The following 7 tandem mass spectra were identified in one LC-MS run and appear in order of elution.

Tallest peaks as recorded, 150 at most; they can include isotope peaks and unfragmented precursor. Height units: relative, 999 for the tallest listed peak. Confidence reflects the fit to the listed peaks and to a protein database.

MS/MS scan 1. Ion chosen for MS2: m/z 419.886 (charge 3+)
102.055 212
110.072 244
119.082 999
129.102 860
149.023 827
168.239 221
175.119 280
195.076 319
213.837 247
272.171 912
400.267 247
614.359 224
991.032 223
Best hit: TQVDEADVKPR (high)
Fragment matches: [(272.171, "y2"), (175.119, "y1"), (400.267, "y3"), (614.359, "y5"), (102.055, "imm(E)")]

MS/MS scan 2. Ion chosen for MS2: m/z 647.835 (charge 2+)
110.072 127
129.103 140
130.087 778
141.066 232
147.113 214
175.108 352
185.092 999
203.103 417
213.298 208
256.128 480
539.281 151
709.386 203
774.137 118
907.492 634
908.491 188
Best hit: TTANPTGLTAGYK (high)
Fragment matches: [(185.092, "b2-H2O"), (130.087, "y1-NH3"), (907.492, "y9"), (256.128, "b3-H2O"), (203.103, "b2"), (175.108, "a2"), (147.113, "y1"), (709.386, "y7"), (908.491, "y9 M+1"), (539.281, "y5"), (129.103, "y1-H2O")]

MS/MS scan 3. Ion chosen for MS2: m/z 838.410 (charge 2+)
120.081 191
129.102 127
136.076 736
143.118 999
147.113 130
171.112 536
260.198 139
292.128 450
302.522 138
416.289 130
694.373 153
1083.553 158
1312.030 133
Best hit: AVAGYMFQNYDGVLK (high)
Fragment matches: [(143.118, "a2"), (136.076, "imm(Y)"), (171.112, "b2"), (292.128, "internal AGY"), (120.081, "imm(F)"), (1083.553, "y9"), (694.373, "y6"), (260.198, "y2"), (416.289, "y4"), (147.113, "y1"), (129.102, "y1-H2O")]

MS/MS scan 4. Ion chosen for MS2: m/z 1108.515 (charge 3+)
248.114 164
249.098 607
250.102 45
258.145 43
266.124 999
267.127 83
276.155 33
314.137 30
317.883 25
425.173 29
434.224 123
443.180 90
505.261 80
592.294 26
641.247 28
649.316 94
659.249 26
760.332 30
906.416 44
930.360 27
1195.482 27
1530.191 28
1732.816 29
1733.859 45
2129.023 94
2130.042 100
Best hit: HQPTDESEAAEPLADWERELLEQGSAGTEK (high)
Fragment matches: [(266.124, "b2"), (249.098, "b2-NH3"), (248.114, "b2-H2O"), (434.224, "y4"), (2130.042, "y19 M+1"), (649.316, "y7"), (2129.023, "y19"), (443.180, "internal PTDE"), (267.127, "b2 M+1"), (505.261, "y5"), (250.102, "b2-NH3 M+1"), (906.416, "y9"), (258.145, "y2-H2O"), (276.155, "y2"), (314.137, "internal PTD"), (1195.482, "b11"), (659.249, "internal PTDESE"), (592.294, "y6")]

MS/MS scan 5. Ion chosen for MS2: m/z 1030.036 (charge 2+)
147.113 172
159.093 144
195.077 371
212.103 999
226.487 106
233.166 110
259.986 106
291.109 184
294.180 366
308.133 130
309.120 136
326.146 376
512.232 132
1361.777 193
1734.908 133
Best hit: NPNWWGETPKLETVLFK (high)
Fragment matches: [(212.103, "b2"), (326.146, "b3"), (195.077, "b2-NH3"), (294.180, "y2"), (1361.777, "y12"), (147.113, "y1"), (159.093, "imm(W)"), (309.120, "b3-NH3"), (512.232, "b4"), (308.133, "b3-H2O")]

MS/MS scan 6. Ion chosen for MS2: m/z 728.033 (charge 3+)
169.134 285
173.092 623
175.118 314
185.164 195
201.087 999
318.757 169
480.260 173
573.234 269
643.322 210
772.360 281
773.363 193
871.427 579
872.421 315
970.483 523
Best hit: AEVPVTC[Carbamidomethyl]DVQLVVEYYAAR (high)
Fragment matches: [(201.087, "b2"), (173.092, "a2"), (871.427, "y7"), (970.483, "y8"), (175.118, "y1"), (772.360, "y6"), (573.234, "internal PVTC[Carbamidomethyl]D"), (643.322, "y5"), (773.363, "y6 M+1"), (480.260, "y4")]

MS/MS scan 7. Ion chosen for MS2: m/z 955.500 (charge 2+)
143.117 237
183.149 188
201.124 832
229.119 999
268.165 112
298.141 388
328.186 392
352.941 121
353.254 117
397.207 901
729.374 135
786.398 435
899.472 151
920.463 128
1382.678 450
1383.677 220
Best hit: DLVSIPAEWLGPADLADK (high)
Fragment matches: [(229.119, "b2"), (397.207, "b4-H2O"), (201.124, "a2"), (1382.678, "y13"), (786.398, "y8"), (328.186, "b3"), (298.141, "internal PAE"), (1383.677, "y13 M+1"), (899.472, "y9"), (729.374, "y7"), (268.165, "internal LGP")]

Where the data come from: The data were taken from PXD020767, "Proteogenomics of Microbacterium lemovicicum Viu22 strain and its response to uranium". organism=Microbacterium sp. LEw-1055. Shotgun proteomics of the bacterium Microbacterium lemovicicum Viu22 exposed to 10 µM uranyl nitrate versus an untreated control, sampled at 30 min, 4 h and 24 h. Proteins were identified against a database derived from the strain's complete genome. Sample details: strain: Viu22. Enzyme: trypsin. Spectra were acquired on Q Exactive HF.